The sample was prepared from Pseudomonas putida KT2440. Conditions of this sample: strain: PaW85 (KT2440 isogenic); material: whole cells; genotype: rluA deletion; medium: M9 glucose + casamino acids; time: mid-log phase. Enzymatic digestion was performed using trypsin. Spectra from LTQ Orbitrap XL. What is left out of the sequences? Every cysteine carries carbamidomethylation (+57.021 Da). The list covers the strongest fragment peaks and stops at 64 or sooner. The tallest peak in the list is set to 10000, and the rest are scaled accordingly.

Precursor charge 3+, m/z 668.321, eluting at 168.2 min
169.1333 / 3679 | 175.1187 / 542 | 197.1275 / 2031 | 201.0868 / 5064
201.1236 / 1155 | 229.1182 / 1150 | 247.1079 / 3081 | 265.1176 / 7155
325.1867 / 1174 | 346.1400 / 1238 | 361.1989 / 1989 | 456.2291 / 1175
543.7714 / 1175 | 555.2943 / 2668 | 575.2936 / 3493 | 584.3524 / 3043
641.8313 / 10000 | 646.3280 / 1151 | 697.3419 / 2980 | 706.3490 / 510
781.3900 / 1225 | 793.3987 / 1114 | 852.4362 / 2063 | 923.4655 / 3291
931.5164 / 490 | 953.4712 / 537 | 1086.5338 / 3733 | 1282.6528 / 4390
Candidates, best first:
  EYAEVEPVYAAYKEWR (99%)
Modified residues: none
Elemental formula: C94H131N21O28
Calculated monoisotopic mass: 2001.9472 Da
Backbone bonds with an ion: 8 of 15
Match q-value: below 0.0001
Protein: Peptide chain release factor 1 (prfA, Q88PW5)
Species: Pseudomonas putida
Peaks accounted for: int. PV-CO at 169.1333 | y(1) at 175.1187 | int. PV at 197.1275 | int. AE at 201.0868 | int. EV-CO at 201.1236 | int. EV at 229.1182 | a(2) at 265.1176 | b(3)-H2O at 346.1400 | y(2) at 361.1989 | y(8)²⁺ at 543.7714 | y(10)²⁺ at 641.8313 | y(11)-H2O²⁺ at 697.3419 | y(11)²⁺ at 706.3490 | y(5) at 781.3900 | y(6) at 852.4362 | y(7) at 923.4655 | y(8) at 1086.5338 | y(10) at 1282.6528